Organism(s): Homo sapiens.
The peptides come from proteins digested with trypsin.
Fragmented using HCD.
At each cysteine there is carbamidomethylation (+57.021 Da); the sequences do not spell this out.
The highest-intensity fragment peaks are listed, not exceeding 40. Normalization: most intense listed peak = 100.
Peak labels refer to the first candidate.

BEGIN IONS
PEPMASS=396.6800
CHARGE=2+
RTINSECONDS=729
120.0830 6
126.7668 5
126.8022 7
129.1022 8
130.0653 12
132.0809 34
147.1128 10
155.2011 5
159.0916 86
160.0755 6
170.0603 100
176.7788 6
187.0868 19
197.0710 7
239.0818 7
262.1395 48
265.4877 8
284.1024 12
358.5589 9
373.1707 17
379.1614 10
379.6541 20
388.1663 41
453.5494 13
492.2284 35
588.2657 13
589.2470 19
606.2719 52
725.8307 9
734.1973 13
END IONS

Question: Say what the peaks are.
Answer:
m/z 159.0916: W immonium
m/z 606.2719: y5
m/z 262.1395: y2
m/z 388.1663: prec-17(2+)
m/z 492.2284: y4
m/z 589.2470: y5-17
m/z 373.1707: y3-18
m/z 588.2657: y5-18
m/z 284.1024: b2-17
m/z 147.1128: y1
m/z 129.1022: y1-18

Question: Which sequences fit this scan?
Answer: {"WNTEDK": "98%"}

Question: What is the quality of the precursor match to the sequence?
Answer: Expected m/z 396.6798; deviation +0.6 ppm.

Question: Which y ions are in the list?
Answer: y1, y2, y4 and y5.

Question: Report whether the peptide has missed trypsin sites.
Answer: Missed sites: 0.